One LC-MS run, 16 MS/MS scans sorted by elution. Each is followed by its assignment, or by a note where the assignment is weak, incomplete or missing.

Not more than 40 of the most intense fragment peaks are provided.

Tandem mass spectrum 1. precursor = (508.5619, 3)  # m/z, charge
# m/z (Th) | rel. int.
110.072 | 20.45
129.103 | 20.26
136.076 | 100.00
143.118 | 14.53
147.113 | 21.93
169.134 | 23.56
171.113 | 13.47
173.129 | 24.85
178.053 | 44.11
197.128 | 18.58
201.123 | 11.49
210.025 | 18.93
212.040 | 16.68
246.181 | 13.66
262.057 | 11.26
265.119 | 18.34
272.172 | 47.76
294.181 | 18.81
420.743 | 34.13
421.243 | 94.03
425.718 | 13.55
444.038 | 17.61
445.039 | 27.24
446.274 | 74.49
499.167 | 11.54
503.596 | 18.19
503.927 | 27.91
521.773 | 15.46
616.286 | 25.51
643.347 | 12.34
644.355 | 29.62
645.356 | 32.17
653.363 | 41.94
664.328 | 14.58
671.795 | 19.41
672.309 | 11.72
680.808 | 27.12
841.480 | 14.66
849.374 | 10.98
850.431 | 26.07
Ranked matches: {"YEDEHPSYQEVK": "high"}
Modifications: none | Elemental formula: C67H94N16O25
Peak annotations: 136.076 imm Y | 680.808 y11^2+ | 850.431 y7 | 616.286 y10^2+ | 147.113 y1 | 110.072 imm H | 129.103 y1-H2O | 671.795 y11-H2O^2+ | 265.119 a2 | 246.181 y2 | 425.718 y7^2+

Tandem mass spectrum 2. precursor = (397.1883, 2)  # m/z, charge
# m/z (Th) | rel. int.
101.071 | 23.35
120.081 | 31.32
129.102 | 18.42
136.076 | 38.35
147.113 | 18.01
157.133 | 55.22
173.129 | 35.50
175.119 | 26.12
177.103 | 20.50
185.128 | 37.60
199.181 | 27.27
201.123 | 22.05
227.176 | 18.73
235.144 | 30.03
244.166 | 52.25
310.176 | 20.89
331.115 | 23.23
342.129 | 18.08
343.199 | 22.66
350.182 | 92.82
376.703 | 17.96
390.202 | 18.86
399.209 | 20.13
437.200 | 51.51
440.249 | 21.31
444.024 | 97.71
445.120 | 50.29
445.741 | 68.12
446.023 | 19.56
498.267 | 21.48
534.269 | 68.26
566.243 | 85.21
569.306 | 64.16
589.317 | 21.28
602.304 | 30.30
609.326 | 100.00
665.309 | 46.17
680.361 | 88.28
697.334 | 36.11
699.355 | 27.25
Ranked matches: {"GAVEMMR": "high"}
Modifications: none | Elemental formula: C31H56N10O10S2
Peak annotations: 566.243 y4 | 437.200 y3 | 665.309 y5 | 175.119 y1 | 101.071 a2

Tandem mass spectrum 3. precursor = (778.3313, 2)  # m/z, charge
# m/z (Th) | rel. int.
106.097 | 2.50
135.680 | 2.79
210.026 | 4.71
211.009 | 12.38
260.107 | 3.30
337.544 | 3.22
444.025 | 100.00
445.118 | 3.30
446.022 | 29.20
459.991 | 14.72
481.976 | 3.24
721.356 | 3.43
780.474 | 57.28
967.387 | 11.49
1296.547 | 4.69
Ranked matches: {"MQSELSDGEESTSR": "low"}
Peak annotations: 967.387 y9 | 1296.547 y12 | 260.107 b2

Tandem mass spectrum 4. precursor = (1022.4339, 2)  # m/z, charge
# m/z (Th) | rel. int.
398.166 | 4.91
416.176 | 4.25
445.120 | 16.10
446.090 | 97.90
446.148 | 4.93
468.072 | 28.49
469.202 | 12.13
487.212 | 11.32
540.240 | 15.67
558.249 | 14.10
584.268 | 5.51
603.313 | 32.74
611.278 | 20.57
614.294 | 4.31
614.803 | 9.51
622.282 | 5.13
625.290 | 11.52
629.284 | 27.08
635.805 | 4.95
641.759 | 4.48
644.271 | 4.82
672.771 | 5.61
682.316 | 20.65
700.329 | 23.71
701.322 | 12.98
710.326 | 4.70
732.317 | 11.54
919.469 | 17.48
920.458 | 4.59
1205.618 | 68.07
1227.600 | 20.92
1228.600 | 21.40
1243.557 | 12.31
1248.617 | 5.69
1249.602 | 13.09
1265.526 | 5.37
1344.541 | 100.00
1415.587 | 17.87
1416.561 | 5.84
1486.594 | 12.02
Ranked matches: {"AADGTAAAAPPEEEDEEEGGK": "high"}
Modifications: none | Elemental formula: C82H126N22O39 | Protein: FERM, ARHGEF and pleckstrin domain-containing protein 1 (Farp1, F1LYQ8)
Peak annotations: 1344.541 y12 | 629.284 b8 | 700.329 b9 | 682.316 b9-H2O | 611.278 b8-H2O | 1415.587 y13 | 540.240 b7-H2O | 558.249 b7 | 469.202 b6-H2O | 1486.594 y14 | 487.212 b6 | 672.771 y12^2+ | 398.166 b5-H2O | 416.176 b5

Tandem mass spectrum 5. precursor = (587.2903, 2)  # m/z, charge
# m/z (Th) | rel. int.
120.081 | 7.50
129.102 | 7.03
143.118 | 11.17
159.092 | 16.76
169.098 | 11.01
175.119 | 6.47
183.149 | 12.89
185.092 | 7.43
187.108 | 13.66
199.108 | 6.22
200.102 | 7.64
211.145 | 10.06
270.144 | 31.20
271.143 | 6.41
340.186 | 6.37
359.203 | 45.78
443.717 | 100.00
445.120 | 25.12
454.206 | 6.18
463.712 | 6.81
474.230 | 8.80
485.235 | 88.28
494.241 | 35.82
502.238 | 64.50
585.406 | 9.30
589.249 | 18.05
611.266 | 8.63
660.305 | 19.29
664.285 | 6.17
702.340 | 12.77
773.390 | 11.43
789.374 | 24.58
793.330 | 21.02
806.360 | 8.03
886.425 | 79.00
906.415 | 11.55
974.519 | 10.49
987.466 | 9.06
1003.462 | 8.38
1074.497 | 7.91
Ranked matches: {"VSTPSLDDPSR": "very high"}
Modifications: none | Elemental formula: C48H80N14O20
Peak annotations: 443.717 y8^2+ | 485.235 y9-H2O^2+ | 886.425 y8 | 359.203 y3 | 494.241 y9^2+ | 270.144 b3-H2O | 789.374 y7 | 187.108 b2 | 702.340 y6 | 169.098 b2-H2O | 987.466 y9 | 474.230 y4 | 1074.497 y10 | 185.092 PS internal | 175.119 y1 | 199.108 TP internal

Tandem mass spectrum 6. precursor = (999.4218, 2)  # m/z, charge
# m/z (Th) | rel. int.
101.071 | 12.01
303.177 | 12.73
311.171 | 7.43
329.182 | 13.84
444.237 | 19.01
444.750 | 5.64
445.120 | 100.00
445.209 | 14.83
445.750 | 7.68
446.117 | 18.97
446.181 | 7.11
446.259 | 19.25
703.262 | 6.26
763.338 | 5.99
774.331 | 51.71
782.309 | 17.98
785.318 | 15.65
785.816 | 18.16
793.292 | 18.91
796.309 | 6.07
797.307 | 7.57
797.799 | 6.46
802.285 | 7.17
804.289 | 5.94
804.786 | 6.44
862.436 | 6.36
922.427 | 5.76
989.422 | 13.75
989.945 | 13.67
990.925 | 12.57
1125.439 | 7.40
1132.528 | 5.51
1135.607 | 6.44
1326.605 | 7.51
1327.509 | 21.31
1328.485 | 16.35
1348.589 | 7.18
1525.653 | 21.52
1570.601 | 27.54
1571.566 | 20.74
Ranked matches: {"LSQVNESDADDEDNYGAR": "high"}
Modifications: none | Elemental formula: C79H120N24O37 | Protein: FAT atypical cadherin 4 (Fat4, D3ZEH1)
Peak annotations: 1570.601 y14 | 1327.509 y12 | 329.182 b3 | 303.177 y3 | 990.925 prec-NH3^2+ | 101.071 imm Q | 311.171 b3-H2O | 1125.439 y10

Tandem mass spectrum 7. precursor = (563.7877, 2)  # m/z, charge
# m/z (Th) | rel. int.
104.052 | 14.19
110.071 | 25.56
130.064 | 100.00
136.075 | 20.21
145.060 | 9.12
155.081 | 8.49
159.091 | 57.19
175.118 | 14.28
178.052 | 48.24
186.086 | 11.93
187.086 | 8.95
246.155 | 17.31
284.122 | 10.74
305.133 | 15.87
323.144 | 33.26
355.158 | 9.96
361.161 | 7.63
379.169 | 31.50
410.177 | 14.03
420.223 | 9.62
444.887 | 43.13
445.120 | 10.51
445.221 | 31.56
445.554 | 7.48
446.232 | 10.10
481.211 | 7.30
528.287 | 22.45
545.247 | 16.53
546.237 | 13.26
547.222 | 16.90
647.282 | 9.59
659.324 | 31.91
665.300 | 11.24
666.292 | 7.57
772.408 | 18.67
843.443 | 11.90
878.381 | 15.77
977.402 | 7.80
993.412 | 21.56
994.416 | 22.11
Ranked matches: {"GPEALMGAQPR": "very high"}
Modifications: none | Elemental formula: C47H79N15O15S
Peak annotations: 659.324 y6 | 528.287 y5 | 772.408 y7 | 175.118 y1 | 104.052 imm M | 843.443 y8 | 284.122 b3 | 355.158 b4 | 155.081 b2

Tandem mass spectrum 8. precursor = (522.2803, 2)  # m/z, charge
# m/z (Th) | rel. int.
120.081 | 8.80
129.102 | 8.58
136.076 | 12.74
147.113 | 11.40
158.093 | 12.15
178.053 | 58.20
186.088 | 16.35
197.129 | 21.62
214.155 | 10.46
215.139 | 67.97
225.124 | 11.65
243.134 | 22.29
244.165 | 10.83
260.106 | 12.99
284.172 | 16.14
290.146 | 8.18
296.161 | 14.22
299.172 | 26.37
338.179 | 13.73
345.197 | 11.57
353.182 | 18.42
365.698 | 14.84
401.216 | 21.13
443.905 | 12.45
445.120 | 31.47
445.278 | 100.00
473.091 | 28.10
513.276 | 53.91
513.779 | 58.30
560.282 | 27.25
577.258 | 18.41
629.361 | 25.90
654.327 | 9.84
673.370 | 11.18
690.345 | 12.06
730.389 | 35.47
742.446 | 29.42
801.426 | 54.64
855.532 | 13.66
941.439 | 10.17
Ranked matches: {"ELAGLFEHK": "very high"}
Modifications: none | Elemental formula: C48H74N12O14 | Protein: Ankyrin-3 (Ank3, O70511)
Peak annotations: 215.139 a2 | 513.779 prec-H2O^2+ isotope | 801.426 y7 | 513.276 prec-H2O^2+ | 730.389 y6 | 560.282 y4 | 243.134 b2 | 401.216 y7^2+ | 353.182 b4-H2O | 284.172 y2 | 365.698 y6^2+ | 296.161 b3-H2O | 225.124 b2-H2O | 147.113 y1 | 673.370 y5 | 120.081 imm F | 129.102 y1-H2O

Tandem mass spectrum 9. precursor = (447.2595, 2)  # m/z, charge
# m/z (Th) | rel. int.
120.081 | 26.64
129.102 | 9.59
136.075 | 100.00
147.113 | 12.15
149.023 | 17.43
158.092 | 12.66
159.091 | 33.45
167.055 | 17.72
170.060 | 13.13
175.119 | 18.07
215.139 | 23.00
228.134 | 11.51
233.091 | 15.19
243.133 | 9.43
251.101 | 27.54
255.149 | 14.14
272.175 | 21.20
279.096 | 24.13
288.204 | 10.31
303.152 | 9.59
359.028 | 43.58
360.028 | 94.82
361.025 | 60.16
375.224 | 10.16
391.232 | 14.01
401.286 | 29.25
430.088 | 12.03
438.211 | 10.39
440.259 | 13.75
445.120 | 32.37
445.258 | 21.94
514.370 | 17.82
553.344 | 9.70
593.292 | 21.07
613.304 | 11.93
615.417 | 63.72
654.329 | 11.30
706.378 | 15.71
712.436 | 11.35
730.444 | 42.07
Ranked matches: {"YDTLIIR": "very high"}
Modifications: none | Elemental formula: C41H68N10O12 | Protein: Metabotropic glutamate receptor 5 (Grm5, P31424)
Peak annotations: 136.075 imm Y | 615.417 y5 | 730.444 y6 | 401.286 y3 | 251.101 a2 | 279.096 b2 | 175.119 y1 | 514.370 y4 | 158.092 y1-NH3 | 712.436 y6-H2O | 288.204 y2

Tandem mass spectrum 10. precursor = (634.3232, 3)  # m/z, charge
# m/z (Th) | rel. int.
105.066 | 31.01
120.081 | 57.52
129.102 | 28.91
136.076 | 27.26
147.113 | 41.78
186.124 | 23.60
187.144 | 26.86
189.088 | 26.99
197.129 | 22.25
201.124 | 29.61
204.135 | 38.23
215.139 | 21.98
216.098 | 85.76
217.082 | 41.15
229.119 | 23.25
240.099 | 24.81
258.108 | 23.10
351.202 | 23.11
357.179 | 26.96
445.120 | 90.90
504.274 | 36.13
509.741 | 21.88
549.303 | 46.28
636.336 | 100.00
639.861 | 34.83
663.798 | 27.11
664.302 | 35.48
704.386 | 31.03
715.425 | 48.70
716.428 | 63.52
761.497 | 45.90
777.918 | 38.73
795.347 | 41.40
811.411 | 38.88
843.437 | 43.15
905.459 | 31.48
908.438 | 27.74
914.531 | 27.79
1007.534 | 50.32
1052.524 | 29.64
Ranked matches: {"SQMFEGVATVHGSPVQVK": "high"}
Modifications: none | Elemental formula: C83H133N23O26S | Protein: LIM and calponin homology domains 1 (Limch1, A0A8I5XVC5)
Peak annotations: 216.098 b2 | 120.081 imm F | 843.437 y16^2+ | 147.113 y1 | 777.918 y15^2+ | 639.861 y13^2+ | 704.386 y14^2+ | 129.102 y1-H2O | 357.179 EGVA internal

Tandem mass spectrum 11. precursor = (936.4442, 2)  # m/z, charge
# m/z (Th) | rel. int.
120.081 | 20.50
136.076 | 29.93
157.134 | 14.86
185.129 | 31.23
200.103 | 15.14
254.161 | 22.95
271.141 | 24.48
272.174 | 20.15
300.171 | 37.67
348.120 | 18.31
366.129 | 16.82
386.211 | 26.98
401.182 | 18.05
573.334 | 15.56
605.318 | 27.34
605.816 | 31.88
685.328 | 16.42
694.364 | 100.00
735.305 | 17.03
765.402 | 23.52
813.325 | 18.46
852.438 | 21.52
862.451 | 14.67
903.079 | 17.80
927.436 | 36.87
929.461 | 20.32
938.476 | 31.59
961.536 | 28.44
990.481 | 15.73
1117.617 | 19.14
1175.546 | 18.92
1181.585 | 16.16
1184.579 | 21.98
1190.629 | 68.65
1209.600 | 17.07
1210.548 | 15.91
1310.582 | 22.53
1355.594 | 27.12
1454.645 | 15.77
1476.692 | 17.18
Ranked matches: {"QAAFVDSYC(cam)WAAVQQK": "high"}
Modifications: carbamidomethylation on C9 | Elemental formula: C84H122N22O25S | Protein: Pannexin-1 (Panx1, P60570)
Peak annotations: 927.436 prec-H2O^2+ | 136.076 imm Y | 1355.594 y11 | 271.141 b3 | 120.081 imm F | 348.120 DSY-H2O internal | 401.182 b4-NH3 | 366.129 DSY internal | 1454.645 y12 | 990.481 y8 | 573.334 y5 | 200.103 b2

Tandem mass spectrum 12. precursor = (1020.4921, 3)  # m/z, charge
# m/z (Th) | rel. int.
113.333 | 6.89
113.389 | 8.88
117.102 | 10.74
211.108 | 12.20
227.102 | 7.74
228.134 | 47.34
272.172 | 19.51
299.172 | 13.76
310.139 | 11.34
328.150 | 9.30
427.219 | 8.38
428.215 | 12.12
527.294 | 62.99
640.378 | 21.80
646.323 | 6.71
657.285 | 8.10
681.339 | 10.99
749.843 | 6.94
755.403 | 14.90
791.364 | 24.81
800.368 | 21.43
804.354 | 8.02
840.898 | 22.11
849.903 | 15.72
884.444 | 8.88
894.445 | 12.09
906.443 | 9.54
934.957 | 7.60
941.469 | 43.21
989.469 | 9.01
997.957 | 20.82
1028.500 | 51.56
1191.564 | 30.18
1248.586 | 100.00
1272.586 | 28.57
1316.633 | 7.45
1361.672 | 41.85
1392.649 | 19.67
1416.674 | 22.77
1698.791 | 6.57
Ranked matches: {"VQAENDFGKGPEPETVIGYSGEDLPSAPR": "very high"}
Modifications: none | Elemental formula: C133H203N35O48 | Protein: Neurofascin (Nfasc, P97685)
Peak annotations: 1248.586 y12 | 527.294 y5 | 1028.500 y10 | 228.134 b2 | 941.469 y9 | 1361.672 y13 | 1191.564 y11 | 1272.586 b12 | 791.364 b15-H2O^2+ | 1416.674 y27^2+ | 840.898 b16-H2O^2+ | 640.378 y6 | 800.368 b15^2+ | 272.172 y2 | 849.903 b16^2+ | 755.403 y7 | 299.172 b3 | 211.108 b2-NH3 | 428.215 b4 | 894.445 y17^2+ | 310.139 PET-H2O internal | 681.339 y13^2+ | 906.443 b17^2+ | 328.150 PET internal | 989.469 b9 | 884.444 y8 | 427.219 PETV internal | 657.285 b6 | 804.354 b7 | 227.102 PE internal | 934.957 b18^2+ | 1316.633 y25^2+ | 749.843 b14^2+ | 1698.791 b16

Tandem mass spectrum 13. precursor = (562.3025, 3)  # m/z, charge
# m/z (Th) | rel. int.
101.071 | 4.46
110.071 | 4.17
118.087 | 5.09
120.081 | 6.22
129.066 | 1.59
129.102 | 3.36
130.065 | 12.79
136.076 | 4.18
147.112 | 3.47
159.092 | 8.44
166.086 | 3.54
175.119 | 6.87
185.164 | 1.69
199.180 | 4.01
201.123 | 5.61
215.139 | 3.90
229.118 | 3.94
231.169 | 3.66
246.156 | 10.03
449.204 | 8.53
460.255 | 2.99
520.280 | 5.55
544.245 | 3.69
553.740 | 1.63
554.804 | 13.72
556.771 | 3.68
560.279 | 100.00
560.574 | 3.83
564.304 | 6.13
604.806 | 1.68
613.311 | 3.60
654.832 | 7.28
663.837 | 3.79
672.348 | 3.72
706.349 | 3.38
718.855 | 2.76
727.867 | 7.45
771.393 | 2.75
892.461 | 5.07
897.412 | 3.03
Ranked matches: {"FDDHKGPTITLTQIV": "high"}
Modifications: none | Elemental formula: C76H121N19O24 | Protein: ATPase H+ transporting accessory protein 1 (Atp6ap1, A0A8I6ADV4)
Peak annotations: 727.867 b13^2+ | 654.832 b12-H2O^2+ | 120.081 imm F | 118.087 y1 | 101.071 imm Q | 110.071 imm H | 663.837 b12^2+ | 556.771 b10^2+ | 231.169 y2 | 613.311 b11^2+ | 718.855 b13-H2O^2+ | 604.806 b11-NH3^2+

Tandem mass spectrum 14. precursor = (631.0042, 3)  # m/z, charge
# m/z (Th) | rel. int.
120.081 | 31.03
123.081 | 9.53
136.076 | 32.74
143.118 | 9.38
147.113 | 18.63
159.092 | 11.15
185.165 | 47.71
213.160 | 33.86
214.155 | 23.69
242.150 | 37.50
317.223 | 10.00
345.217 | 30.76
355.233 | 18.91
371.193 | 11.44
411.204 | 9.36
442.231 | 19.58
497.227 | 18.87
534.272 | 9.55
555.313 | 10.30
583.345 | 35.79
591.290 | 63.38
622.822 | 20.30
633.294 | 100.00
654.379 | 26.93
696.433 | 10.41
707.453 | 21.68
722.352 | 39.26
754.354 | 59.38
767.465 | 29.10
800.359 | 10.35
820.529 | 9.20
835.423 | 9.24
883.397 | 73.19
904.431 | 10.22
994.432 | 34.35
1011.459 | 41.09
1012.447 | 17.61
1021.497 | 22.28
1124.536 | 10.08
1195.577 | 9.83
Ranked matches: {"LVLDAALALQEYGC(cam)QVK": "very high"}
Modifications: carbamidomethylation on C14 | Elemental formula: C84H139N21O26S | Protein: Alpha-1,3/1,6-mannosyltransferase ALG2 (Alg2, A6KJG8)
Peak annotations: 883.397 y7 | 591.290 y5 | 754.354 y6 | 185.165 a2 | 1011.459 y8 | 242.150 LQ internal | 583.345 b6 | 994.432 y8-NH3 | 213.160 b2 | 136.076 imm Y | 767.465 b8 | 214.155 LQ-CO internal | 442.231 ALQE internal | 497.227 y8-H2O^2+ | 147.113 y1 | 371.193 LQE internal | 696.433 b7 | 1124.536 y9 | 1195.577 y10 | 534.272 y4

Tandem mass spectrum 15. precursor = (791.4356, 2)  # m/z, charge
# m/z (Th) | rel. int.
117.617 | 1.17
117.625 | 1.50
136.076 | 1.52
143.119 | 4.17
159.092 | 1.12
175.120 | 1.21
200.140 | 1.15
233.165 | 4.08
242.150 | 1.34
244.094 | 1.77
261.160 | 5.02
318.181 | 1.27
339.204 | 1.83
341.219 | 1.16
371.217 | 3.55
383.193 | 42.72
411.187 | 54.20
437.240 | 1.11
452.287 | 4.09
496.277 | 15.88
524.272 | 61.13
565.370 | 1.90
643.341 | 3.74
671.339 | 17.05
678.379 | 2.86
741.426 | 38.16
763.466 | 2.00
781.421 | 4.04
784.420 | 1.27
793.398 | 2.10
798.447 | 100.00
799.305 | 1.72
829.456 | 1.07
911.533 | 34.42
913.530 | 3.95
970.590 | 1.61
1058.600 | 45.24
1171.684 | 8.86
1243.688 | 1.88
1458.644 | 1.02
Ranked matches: {"(pyro)-QEGIIFIGPPSTAIR": "high"}
Modifications: cyclisation to pyroglutamate on the N-terminus | Elemental formula: C73H116N18O21 | Protein: Methylcrotonoyl-CoA carboxylase subunit alpha, mitochondrial (Mccc1, Q5I0C3)
Peak annotations: 798.447 y8 | 524.272 b5 | 411.187 b4 | 1058.600 y10 | 383.193 a4 | 741.426 y7 | 911.533 y9 | 671.339 b6 | 496.277 a5 | 1171.684 y11 | 261.160 IF internal | 233.165 IF-CO internal | 781.421 y8-NH3 | 643.341 a6 | 371.217 y7^2+ | 318.181 FIG internal | 784.420 b7 | 175.120 y1

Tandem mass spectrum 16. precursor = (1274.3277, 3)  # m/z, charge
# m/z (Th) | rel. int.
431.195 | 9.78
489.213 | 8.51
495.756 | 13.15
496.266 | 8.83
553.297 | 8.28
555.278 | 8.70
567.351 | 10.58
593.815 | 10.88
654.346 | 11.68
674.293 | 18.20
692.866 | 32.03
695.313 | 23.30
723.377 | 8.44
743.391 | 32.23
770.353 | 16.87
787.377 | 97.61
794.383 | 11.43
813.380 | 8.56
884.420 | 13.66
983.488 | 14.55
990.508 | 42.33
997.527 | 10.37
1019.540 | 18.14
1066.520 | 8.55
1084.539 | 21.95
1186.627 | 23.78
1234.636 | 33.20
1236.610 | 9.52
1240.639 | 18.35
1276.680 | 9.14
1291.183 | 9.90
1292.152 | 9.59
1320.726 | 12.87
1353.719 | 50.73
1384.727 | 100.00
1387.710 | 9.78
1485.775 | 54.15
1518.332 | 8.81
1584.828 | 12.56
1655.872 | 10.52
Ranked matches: {"AM(ox)QAAGQIPATALLPTMTPDGLAVTPTPVPVVGSQM(ox)TR": "high"}
Modifications: oxidation on M2 and oxidation on M36 | Elemental formula: C165H278N44O53S3 | Protein: Splicing factor U2AF subunit (U2af2, F2Z3T9)
Peak annotations: 1384.727 y13 | 787.377 b8 | 1485.775 y14 | 1353.719 b14 | 990.508 y9 | 1234.636 y24^2+ | 743.391 y14^2+ | 692.866 y13^2+ | 1186.627 y11 | 695.313 y6 | 1240.639 b13 | 674.293 b7 | 1019.540 y20^2+ | 770.353 b8-NH3 | 495.756 y9^2+ | 1320.726 y13-CH4SO | 1584.828 y15 | 794.383 y7 | 593.815 y11^2+ | 567.351 PATALL internal | 1655.872 y16 | 1291.183 y25^2+ | 431.195 PTMT internal | 489.213 b5 | 723.377 b8-CH4SO | 553.297 PDGLAV internal

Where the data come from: The sample was sourced from Rattus norvegicus. Recorded for this sample: strain: Sprague-Dawley; material: primary hippocampal neurons; extract: streptavidin pull-down of biotinylated proteins. The enzyme used for digestion was trypsin. The data were collected using HCD fragmentation.